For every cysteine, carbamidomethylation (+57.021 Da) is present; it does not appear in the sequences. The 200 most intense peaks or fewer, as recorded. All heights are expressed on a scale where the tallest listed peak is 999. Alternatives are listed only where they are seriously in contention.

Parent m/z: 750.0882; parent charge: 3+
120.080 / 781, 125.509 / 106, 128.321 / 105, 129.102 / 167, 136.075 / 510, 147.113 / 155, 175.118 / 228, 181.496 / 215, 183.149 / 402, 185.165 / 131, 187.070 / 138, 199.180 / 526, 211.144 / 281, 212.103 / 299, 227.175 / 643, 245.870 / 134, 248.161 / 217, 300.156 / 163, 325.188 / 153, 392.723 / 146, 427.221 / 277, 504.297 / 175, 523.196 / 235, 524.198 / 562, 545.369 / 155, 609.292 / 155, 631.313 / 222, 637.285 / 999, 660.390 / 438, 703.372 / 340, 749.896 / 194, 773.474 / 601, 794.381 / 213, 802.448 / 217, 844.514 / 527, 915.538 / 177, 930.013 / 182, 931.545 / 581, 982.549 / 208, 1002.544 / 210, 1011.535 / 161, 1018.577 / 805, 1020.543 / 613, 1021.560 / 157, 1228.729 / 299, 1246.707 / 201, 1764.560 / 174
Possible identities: {"ILYPLTDFGPLSSALDALLTK": 0.99}
PTMs: none; Chemical formula: C106H170N22O31; Calculated mass: 2247.2402 Da; Backbone bonds with an ion: 11 of 20; Taxon: Toxoplasma gondii; Neutral mass: 2247.243 Da; Order not fixed by the main ion series: P4-G9, P10-L11, A17-L19
Fragment matches: immonium F (120.080), y1-H2O+ (129.102), immonium Y (136.075), y1+ (147.113), PL-CO internal (183.149), DA internal (187.070), a2+ (199.180), PL internal (211.144), b2+ (227.175), y2+ (248.161), ALD internal (300.156), PLTD internal (427.221), y5+ (545.369), PLTDFG internal (631.313), y6+ (660.390), y7+ (773.474), y8+ (844.514), y18++ (930.013), y9+ (931.545), y19++ (1011.535), y10+ (1018.577), b9+ (1020.543), y12+ (1228.729)

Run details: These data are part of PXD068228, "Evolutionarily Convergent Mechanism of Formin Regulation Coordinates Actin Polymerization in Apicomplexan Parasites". The sample was sourced from Toxoplasma gondii ME49. Experimental condition: strain: ME49; extract: in-gel tryptic digest. Proteins were proteolysed with trypsin. The spectra were recorded on Orbitrap Eclipse.